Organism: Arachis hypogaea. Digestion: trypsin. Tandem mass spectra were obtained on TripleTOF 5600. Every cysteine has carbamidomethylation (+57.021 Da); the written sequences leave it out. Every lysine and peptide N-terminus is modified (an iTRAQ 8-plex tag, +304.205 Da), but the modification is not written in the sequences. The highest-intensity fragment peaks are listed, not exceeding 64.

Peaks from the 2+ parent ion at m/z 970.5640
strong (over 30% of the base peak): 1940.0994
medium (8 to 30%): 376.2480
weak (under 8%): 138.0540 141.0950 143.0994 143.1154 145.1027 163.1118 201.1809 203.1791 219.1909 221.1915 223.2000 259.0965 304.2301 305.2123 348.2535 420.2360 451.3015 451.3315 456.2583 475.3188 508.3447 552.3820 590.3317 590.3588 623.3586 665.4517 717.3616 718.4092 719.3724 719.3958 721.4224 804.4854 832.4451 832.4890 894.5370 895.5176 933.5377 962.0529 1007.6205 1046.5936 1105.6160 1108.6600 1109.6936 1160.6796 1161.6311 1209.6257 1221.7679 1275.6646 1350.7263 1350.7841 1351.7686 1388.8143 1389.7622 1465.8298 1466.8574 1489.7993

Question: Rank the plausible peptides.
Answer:
#1 AVDEITLNDITK, probability 0.99

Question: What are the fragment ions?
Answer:
376.2480 → b1
719.3958 → b4
475.3188 → b2
665.4517 → y3
1046.5936 → b7
1465.8298 → y10
1275.6646 → b9
894.5370 → y5
305.2123 → tag ion
1007.6205 → y6
1108.6600 → y7
962.0529 → parent-NH3^2
1350.7841 → y9
933.5377 → b6
348.2535 → a1
1489.7993 → b11

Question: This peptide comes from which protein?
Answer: Complex III subunit II (Ahy_B09g095018, A0A444XCR7), residues 461 to 472 (other genes whose proteins hold it: 1).